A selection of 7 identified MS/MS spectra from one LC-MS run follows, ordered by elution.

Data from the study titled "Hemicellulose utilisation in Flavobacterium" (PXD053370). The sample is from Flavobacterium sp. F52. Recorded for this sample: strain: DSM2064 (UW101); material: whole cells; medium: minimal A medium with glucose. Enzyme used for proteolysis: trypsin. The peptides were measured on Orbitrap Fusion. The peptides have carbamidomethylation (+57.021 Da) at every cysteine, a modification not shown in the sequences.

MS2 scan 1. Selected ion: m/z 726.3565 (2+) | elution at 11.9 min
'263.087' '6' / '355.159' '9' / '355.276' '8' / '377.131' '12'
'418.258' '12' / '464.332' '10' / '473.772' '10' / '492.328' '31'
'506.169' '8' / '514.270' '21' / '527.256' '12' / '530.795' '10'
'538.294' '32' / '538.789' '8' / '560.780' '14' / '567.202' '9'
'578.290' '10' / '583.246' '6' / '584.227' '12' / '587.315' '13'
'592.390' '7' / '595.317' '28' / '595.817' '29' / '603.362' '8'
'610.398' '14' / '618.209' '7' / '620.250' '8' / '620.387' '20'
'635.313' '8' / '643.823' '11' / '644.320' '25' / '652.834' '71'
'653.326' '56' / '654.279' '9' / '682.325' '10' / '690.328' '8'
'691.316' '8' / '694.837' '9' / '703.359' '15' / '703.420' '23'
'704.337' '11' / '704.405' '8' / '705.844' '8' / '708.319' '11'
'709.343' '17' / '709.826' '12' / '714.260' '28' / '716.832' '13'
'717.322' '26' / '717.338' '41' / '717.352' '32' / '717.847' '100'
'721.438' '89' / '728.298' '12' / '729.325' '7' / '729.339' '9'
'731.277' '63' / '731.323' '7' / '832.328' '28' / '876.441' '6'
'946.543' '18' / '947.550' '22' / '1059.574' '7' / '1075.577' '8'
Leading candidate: KLLHQTPQENDE - very high
Molecular formula: C61H98N18O23 | Calculated monoisotopic mass: 1450.7052 Da | Precursor mass error: -4.7 ppm | Order taken from the database: K1-L3, P7-Q8
Interpreted peaks: 263.09 y2, 355.16 internal-PQE, 355.28 b3, 377.13 y3, 464.33 a4, 473.77 b8++, 492.33 b4, 506.17 y4, 538.29 b9++, 584.23 internal-PQEND, 592.39 a5, 595.32 b10++, 595.82 b10++ isotope, 603.36 b5-NH3, 620.39 b5, 643.82 b11-H2O++, 644.32 b11-NH3++, 652.83 b11++, 703.42 b6-H2O, 704.41 b6-NH3, 714.26 y6-NH3, 717.35 precursor-H2O++, 717.85 precursor-NH3++, 721.44 b6, 731.28 y6, 832.33 y7, 946.54 b8, 1075.58 b9

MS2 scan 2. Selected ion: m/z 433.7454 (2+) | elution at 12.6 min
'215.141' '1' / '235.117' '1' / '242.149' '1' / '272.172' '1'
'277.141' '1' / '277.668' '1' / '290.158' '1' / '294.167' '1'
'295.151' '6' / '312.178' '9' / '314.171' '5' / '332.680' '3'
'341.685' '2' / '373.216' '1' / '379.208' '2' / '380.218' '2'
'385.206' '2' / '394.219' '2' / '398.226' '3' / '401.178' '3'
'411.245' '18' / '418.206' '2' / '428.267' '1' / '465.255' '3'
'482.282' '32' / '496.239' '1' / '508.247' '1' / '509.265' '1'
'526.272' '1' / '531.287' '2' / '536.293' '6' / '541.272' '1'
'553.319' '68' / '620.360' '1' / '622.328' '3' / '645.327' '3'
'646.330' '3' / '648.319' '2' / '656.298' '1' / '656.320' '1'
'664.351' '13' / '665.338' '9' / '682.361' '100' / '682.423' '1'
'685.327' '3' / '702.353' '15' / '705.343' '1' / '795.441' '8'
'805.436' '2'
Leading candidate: ALEAAVHR - very high
Molecular formula: C37H63N13O11 | Calculated monoisotopic mass: 865.4770 Da | Precursor mass error: -0.9 ppm | Order taken from the database: H7-R8
Interpreted peaks: 242.15 internal-AAV, 294.17 y2-H2O, 295.15 y2-NH3, 312.18 y2, 314.17 b3, 332.68 y6-H2O++, 341.69 y6++, 379.21 internal-AAVH, 385.21 b4, 394.22 y3-NH3, 398.23 y7++, 411.25 y3, 465.26 y4-NH3, 482.28 y4, 536.29 y5-NH3, 553.32 y5, 664.35 y6-H2O, 665.34 y6-NH3, 682.36 y6, 795.44 y7

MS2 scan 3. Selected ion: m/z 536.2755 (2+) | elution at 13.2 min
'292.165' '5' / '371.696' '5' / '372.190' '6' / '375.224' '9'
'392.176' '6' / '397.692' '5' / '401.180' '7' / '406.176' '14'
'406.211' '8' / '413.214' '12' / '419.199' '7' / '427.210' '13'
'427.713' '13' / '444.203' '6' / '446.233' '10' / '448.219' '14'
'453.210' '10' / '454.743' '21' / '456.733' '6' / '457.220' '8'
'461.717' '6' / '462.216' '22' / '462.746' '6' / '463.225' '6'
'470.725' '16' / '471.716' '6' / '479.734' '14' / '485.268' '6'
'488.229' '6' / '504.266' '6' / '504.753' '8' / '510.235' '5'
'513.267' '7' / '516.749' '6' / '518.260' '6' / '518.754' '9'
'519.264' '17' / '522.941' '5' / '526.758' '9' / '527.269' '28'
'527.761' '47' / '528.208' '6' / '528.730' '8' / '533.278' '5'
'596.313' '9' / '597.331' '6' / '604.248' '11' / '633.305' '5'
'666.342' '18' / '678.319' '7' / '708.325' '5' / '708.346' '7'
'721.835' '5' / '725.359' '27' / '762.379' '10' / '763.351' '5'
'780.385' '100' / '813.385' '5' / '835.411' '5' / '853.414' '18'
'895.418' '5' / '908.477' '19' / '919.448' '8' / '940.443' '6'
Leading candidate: YKNYQLDK - very high
Molecular formula: C49H74N12O15 | Calculated monoisotopic mass: 1070.5397 Da | Precursor mass error: -3.0 ppm | Order taken from the database: Y4-Q5, L6-D7
Interpreted peaks: 292.17 b2, 375.22 y3, 406.21 b3, 446.23 y7-NH3++, 454.74 y7++, 463.23 b7++, 485.27 y4-H2O, 527.27 precursor-H2O++, 527.76 precursor-NH3++, 666.34 y5, 762.38 y6-H2O, 763.35 y6-NH3, 780.39 y6, 908.48 y7

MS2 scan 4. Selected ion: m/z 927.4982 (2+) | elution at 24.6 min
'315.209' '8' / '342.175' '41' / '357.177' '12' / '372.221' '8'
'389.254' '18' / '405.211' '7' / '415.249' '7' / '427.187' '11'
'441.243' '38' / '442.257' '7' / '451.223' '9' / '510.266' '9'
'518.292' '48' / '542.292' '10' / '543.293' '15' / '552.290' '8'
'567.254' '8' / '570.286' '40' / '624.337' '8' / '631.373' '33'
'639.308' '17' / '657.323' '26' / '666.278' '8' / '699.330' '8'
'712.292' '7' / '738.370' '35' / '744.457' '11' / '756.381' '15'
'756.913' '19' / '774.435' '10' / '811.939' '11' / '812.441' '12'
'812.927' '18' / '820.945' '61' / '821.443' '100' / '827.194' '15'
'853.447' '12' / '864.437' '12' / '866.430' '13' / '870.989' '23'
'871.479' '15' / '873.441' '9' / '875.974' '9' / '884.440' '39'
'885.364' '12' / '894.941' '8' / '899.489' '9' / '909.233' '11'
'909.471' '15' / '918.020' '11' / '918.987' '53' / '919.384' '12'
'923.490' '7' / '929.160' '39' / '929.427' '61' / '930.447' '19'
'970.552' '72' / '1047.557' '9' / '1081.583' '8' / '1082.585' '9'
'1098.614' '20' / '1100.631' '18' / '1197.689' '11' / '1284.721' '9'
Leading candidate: NVQVESVQPEIIENKK - very high
Molecular formula: C80H136N22O28 | Calculated monoisotopic mass: 1852.9894 Da | Precursor mass error: -4.1 ppm | Order taken from the database: N1-V2, P9-E10, N14-K16
Interpreted peaks: 342.18 b3, 357.18 internal-QVE, 372.22 y3-NH3, 389.25 y3, 441.24 b4, 518.29 y4, 542.29 a5, 570.29 b5, 631.37 y5, 639.31 b6-H2O, 657.32 b6, 738.37 b7-H2O, 744.46 y6, 756.38 b7, 756.91 y13++, 811.94 y14-H2O++, 812.44 y14-NH3++, 820.95 y14++, 821.44 y14++ isotope, 866.43 b8-H2O, 884.44 b8, 918.99 precursor-NH3++, 970.55 y8, 1081.58 y9-NH3, 1082.59 y9-NH3 isotope, 1098.61 y9, 1197.69 y10, 1284.72 y11

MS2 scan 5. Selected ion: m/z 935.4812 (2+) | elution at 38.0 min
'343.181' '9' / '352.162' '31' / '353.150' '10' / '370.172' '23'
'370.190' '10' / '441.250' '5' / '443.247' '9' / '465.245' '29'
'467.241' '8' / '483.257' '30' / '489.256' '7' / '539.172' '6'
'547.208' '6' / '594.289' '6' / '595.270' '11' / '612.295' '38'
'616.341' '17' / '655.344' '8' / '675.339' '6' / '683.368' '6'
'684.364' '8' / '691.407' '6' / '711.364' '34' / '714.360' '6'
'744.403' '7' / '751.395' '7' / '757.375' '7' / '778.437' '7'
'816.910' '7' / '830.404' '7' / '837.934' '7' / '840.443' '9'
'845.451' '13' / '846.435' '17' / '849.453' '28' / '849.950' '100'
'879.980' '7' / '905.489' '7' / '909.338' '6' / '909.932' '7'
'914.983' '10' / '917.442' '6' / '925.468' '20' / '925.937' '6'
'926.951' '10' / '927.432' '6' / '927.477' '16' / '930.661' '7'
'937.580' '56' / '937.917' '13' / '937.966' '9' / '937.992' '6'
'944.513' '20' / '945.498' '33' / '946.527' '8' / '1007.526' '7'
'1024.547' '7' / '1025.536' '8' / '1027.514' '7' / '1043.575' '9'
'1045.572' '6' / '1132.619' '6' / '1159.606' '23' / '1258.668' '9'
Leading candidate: GNPTIEVDVVTENGVLGR at M+1 - high
Molecular formula: C79H133N23O29 | Calculated monoisotopic mass: 1867.9640 Da | Order taken from the database: G1-N2, P3-T4, E12-R18
Interpreted peaks: 352.16 b4-H2O, 353.15 b4-NH3, 370.17 b4, 443.25 internal-TIEV, 465.25 b5-H2O, 483.26 b5, 594.29 b6-H2O, 595.27 b6-NH3, 612.30 b6, 683.37 a7, 711.36 b7, 744.40 y7, 840.44 y16-H2O++, 845.45 y8, 849.45 y16++, 849.95 y16++ isotope, 925.47 b9, 927.48 y9-NH3, 944.51 y9, 1024.55 b10, 1043.58 y10

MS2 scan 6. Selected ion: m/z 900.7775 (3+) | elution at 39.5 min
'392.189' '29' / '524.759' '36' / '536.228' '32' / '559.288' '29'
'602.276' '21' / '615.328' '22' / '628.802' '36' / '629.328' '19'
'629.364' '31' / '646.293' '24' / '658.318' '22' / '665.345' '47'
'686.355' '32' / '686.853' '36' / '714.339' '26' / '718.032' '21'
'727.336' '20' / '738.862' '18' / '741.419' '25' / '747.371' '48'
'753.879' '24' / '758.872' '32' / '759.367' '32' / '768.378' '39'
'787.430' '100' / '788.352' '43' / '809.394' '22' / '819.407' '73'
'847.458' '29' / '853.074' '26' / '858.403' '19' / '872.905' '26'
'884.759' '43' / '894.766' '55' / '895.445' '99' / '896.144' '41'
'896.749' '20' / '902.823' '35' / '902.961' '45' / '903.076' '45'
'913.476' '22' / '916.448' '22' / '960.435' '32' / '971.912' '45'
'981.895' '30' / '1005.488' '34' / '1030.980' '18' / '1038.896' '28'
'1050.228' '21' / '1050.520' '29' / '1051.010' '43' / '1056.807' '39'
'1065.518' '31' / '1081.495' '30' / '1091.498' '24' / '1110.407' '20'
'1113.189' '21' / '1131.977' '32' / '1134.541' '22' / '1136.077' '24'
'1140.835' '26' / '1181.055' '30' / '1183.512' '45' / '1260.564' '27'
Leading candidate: DKVGSDWKEVINYTYDADNNIIK - high
Molecular formula: C120H182N30O41 | Calculated monoisotopic mass: 2699.3079 Da | Precursor mass error: +1.0 ppm | Order taken from the database: D1-D6, E9-I11, Y13-T14, Y15-D16, A17-K23
Interpreted peaks: 602.28 b6, 629.33 b11++, 686.36 b12++, 686.85 b12++ isotope, 758.87 b13-H2O++, 759.37 b13-NH3++, 787.43 y7, 788.35 b7, 809.39 b14-H2O++, 819.41 y14-H2O++, 894.77 precursor-H2O+++, 916.45 b8, 1065.52 y9

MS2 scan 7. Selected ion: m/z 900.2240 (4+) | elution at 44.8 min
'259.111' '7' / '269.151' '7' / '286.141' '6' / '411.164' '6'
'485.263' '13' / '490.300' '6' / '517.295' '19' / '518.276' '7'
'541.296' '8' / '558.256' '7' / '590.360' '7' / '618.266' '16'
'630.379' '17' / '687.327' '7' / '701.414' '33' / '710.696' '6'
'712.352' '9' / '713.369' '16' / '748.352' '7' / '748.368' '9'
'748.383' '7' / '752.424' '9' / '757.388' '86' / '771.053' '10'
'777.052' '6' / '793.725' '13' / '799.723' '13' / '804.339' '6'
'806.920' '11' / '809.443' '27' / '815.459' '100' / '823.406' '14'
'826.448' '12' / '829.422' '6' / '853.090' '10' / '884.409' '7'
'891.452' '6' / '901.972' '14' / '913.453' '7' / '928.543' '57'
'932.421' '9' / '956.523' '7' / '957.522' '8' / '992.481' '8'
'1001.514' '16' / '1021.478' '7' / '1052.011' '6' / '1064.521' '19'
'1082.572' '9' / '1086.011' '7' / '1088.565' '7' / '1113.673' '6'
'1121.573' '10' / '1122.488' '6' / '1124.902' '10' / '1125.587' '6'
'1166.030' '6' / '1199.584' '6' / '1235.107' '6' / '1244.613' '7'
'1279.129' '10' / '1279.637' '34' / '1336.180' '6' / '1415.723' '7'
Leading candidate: LIEELDIPVMHDDQHGTAIISSAALINALELAGK - high
Molecular formula: C158H261N41O52S | Calculated monoisotopic mass: 3596.8760 Da | Precursor mass error: -2.5 ppm | Order taken from the database: L1-E4, L5-D6, P8-I19, I20-A24, E30-K34
Interpreted peaks: 485.26 b4, 517.30 y5, 630.38 y6, 701.41 y7, 713.37 b6, 815.46 y8, 826.45 b7, 853.09 b24+++, 884.41 b15-H2O++, 928.54 y9, 1064.52 b19++, 1199.58 b22-NH3++, 1235.11 b23-NH3++, 1279.13 b24++, 1279.64 y25-H2O++
Likely interfering peptide: ADVPLSEMFGYVTTLR, charge 2, m/z 899.95; its peaks: 286.14 b3, 490.30 y4, 712.35 b7, 752.42 y6, 809.44 y7, 956.52 y8